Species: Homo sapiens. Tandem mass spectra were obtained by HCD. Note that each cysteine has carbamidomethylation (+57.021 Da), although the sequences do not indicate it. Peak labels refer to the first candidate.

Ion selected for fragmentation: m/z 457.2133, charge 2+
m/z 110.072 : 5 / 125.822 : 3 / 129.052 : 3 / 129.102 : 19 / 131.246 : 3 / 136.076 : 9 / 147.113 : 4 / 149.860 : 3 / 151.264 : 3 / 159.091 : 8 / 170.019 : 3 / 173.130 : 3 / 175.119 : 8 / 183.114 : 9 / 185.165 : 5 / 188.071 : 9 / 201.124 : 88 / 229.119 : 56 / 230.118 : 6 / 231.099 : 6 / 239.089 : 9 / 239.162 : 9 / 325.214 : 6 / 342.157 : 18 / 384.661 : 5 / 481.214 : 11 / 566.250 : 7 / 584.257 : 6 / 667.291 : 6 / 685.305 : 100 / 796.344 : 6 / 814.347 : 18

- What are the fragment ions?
  y2 +HW at 342.157, y4 +QN at 584.257, y5 +T at 685.305, y6 +E at 814.347, b2 +VE at 229.119, y4-H2O at 566.250, y5-H2O at 667.291, y6-H2O at 796.344, a2 at 201.124, internal ET at 231.099, internal TQNH at 481.214, imm. H at 110.072, imm. W at 159.091

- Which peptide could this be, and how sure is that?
  VETQNHW
Confidence: firm, 98%
Not ruled out: none